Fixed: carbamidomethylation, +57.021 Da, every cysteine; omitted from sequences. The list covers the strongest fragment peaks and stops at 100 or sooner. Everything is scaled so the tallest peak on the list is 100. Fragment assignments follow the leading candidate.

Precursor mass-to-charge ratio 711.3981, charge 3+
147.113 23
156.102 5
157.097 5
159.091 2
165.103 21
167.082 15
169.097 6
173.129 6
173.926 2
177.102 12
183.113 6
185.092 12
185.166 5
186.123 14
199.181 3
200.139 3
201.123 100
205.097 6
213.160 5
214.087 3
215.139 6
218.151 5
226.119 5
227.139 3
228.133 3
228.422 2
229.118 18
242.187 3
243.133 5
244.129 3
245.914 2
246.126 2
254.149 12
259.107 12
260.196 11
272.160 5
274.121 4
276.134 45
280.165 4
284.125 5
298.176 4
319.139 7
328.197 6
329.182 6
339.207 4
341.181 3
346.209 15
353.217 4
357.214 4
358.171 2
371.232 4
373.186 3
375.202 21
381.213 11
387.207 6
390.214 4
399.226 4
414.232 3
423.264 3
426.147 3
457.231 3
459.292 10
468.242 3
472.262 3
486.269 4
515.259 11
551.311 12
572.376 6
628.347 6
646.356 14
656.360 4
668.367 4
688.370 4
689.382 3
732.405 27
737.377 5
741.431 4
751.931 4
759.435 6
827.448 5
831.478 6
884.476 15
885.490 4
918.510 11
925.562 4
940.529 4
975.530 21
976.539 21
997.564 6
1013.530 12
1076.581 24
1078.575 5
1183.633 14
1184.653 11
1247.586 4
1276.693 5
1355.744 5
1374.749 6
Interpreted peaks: y1 (147.113), y2 (218.151), y3 (346.209), y4 (459.292), y5 (572.376), y6 (732.405), y7 (831.478), y8 (918.510), y9 (975.530), y10 (1076.581), y12 (1276.693), b2 (276.134), b3 (375.202), b6 (646.356), b7 (759.435), y2-18 (200.139), y2-17 (201.123), y3-18 (328.197), y3-17 (329.182), y13-18 (1355.744), b2-17 (259.107), b6-18 (628.347), b7-18 (741.431), internal-PS-28 (157.097), internal-PS-18 (167.082), internal-PS (185.092), internal-VI-28 (185.166), internal-VI (213.160), internal-LT (215.139), internal-GSV-18 (226.119), internal-QV (228.133), internal-GSV (244.129), internal-CL-28 (246.126), internal-ISA-18 (254.149), internal-ISA (272.160), internal-CL (274.121), internal-LPS-18 (280.165), internal-LPS (298.176), internal-VISA (371.232), internal-VCL (373.186), internal-CLL (387.207), internal-PSLT (399.226), internal-VCLL (486.269), internal-CLLQ (515.259), y9 M+1 (976.539)
Likeliest peptide: FQVISALPSLTGSVCLLQAK - very strong, 99%
Modifications: only the fixed ones
Calculated mass: 2131.1711 Da
Intensity explained: 62%

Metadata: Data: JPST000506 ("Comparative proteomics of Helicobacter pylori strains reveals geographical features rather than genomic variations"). Sample conditions: organism: Helicobacter pylori. Enzyme used for proteolysis: trypsin.